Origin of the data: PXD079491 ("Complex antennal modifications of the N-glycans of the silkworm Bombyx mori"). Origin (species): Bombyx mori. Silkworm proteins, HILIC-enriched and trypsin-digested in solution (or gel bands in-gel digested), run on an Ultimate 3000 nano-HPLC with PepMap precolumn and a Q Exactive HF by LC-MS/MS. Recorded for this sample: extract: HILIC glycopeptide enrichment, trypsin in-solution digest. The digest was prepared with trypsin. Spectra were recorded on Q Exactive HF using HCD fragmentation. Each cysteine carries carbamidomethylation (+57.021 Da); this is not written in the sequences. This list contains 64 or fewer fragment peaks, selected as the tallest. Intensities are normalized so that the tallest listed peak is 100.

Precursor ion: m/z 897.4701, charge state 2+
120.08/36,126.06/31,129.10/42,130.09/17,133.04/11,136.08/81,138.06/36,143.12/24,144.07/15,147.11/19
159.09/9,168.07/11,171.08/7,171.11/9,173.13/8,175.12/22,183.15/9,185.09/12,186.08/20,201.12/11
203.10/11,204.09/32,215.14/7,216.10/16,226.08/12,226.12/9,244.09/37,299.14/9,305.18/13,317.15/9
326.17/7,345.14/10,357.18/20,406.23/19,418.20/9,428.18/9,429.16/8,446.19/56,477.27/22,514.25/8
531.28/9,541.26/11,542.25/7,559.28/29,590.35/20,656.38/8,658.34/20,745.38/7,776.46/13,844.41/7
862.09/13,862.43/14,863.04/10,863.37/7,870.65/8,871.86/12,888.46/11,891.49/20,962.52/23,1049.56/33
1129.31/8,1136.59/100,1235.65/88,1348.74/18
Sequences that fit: {"TTNEIVSSADSVLATSAK": 0.99}
PTMs: none; Chemical formula: C74H128N20O31; Theoretical neutral mass: 1792.9054 Da; Error: +11.3 ppm; Explained intensity: 62%; Bond coverage: 14 of 17; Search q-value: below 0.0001; Order not fixed by the main ion series: S11-V12, S16-A17
Annotation:
120.08/36 = ?,126.06/31 = ?,129.10/42 = y1-H2O,130.09/17 = y1-NH3,133.04/11 = ?,136.08/81 = ?,138.06/36 = ?,143.12/24 = ?,144.07/15 = ?,147.11/19 = y1
159.09/9 = ?,168.07/11 = ?,171.08/7 = ?,171.11/9 = ?,173.13/8 = ?,175.12/22 = ?,183.15/9 = ?,185.09/12 = b2-H2O,186.08/20 = ?,201.12/11 = y2-NH3
203.10/11 = b2,204.09/32 = ?,215.14/7 = ?,216.10/16 = int(TN),226.08/12 = int(NE-H2O),226.12/9 = ?,244.09/37 = int(NE),299.14/9 = b3-H2O,305.18/13 = y3,317.15/9 = b3
326.17/7 = ?,345.14/10 = int(TNE),357.18/20 = int(NEI),406.23/19 = y4,418.20/9 = a4,428.18/9 = b4-H2O,429.16/8 = b4-NH3,446.19/56 = b4,477.27/22 = y5,514.25/8 = ?
531.28/9 = a5,541.26/11 = b5-H2O,542.25/7 = b5-NH3,559.28/29 = b5,590.35/20 = y6,656.38/8 = ?,658.34/20 = b6,745.38/7 = b7,776.46/13 = y8,844.41/7 = ?
862.09/13 = ?,862.43/14 = ?,863.04/10 = ?,863.37/7 = ?,870.65/8 = ?,871.86/12 = ?,888.46/11 = precursor-H2O(2+),891.49/20 = y9,962.52/23 = y10,1049.56/33 = y11
1129.31/8 = ?,1136.59/100 = y12,1235.65/88 = y13,1348.74/18 = y14